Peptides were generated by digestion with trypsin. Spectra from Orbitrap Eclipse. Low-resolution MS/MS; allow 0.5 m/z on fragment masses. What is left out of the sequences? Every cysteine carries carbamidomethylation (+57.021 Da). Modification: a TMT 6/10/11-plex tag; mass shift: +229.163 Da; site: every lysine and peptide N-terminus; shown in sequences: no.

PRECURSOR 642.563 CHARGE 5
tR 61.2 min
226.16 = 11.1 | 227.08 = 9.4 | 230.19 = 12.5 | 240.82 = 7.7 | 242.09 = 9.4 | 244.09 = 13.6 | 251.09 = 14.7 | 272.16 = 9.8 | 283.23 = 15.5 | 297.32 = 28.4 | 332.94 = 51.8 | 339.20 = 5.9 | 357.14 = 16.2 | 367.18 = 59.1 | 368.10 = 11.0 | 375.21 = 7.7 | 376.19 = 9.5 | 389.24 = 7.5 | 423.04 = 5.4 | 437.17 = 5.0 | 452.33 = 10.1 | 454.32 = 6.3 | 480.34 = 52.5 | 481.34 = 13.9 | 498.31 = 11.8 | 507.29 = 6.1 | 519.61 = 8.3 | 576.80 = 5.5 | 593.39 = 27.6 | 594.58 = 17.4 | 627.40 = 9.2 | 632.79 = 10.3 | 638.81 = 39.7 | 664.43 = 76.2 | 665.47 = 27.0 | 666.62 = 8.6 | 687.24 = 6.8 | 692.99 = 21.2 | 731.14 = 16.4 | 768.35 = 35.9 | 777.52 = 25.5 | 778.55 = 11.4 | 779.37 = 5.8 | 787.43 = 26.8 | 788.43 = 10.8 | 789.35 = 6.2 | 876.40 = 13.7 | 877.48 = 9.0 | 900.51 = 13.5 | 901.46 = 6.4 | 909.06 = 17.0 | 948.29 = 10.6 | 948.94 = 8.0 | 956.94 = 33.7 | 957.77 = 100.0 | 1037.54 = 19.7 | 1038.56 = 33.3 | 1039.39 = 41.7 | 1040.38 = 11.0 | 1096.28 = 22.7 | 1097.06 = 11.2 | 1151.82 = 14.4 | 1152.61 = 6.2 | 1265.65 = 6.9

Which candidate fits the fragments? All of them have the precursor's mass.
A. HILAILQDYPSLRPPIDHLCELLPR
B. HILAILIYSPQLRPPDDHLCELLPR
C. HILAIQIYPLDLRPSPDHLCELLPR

A; HILAILQDYPSLRPPIDHLCELLPR. b and y ion matches: 27 for A, 21 for B and 23 for C.

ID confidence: confident, 99%
Fragment assignments: {"b2^2": 240.82, "y2": 272.16, "b3^2": 297.32, "b4^2": 332.94, "a1": 339.20, "b1": 367.18, "b1 iso1": 368.10, "b5^2": 389.24, "a2": 452.33, "b2": 480.34, "y4": 498.31, "y9^2": 576.80, "b3": 593.39, "y5": 627.40, "b4": 664.43, "b4 iso1": 665.47, "y17^3": 692.99, "b5": 777.52, "b5 iso1": 778.55, "y6": 787.43, "y6 iso1": 788.43, "y7": 900.51, "y7 iso1": 901.46, "y24^3 or y16-18^2": 948.29, "y16^2": 956.94, "y8": 1037.54, "y17^2": 1038.56, "y18^2": 1096.28, "y10": 1265.65}